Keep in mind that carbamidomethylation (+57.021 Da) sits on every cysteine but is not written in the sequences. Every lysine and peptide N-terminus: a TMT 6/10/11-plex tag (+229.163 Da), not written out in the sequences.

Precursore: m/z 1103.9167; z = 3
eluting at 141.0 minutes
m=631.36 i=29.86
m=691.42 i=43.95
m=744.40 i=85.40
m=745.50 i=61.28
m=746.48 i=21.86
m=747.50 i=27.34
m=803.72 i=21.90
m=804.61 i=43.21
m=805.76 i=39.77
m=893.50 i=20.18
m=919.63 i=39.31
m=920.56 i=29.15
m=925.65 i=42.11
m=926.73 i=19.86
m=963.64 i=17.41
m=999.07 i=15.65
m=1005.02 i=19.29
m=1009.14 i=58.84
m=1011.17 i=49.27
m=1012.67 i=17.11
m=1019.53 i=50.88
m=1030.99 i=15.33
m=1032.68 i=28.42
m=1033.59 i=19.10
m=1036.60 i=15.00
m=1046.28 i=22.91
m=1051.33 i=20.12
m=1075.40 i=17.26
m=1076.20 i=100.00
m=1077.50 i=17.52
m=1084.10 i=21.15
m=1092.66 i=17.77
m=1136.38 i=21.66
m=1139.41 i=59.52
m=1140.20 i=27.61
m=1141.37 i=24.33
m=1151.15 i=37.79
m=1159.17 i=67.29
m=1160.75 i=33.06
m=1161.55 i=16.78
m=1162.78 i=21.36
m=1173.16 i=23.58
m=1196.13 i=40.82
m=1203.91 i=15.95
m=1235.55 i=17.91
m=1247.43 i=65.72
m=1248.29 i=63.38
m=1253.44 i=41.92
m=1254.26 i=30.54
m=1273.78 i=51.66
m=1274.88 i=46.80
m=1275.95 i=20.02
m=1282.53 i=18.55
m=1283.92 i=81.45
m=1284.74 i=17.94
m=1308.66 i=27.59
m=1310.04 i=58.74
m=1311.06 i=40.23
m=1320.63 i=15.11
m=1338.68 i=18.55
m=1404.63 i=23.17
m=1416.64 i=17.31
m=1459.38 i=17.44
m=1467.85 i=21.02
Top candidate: SGWALPPAPHSYIN(+0.98)EWLQIDLGEEK [80%] / SGWALPPAPHSYINEWLQ(+0.98)IDLGEEK [10%]
The site of the modification is ambiguous.
Species: Homo sapiens | Precursor neutral mass: 3308.728 Da
Peak assignments under the best match: 631.36 = b4, 691.42 = y4, 744.40 = b5, 747.50 = b12²⁺, 804.61 = y5, 919.63 = y6, 1032.68 = y7, 1033.59 = y7 13C, 1151.15 = y17²⁺, 1160.75 = y8, 1196.13 = b19²⁺, 1235.55 = y19²⁺, 1273.78 = y9, 1274.88 = y9 13C, 1283.92 = y20²⁺, 1310.04 = b21²⁺, 1338.68 = b22²⁺, 1467.85 = b24²⁺

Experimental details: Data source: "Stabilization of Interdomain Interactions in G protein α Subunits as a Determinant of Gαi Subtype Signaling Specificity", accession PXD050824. The analysed material came from Homo sapiens. Proteins were cut into peptides with trypsin. Acquisition details: instrument Orbitrap Fusion, fragmentation CID. The fragment scans are low resolution (about ±0.5 m/z).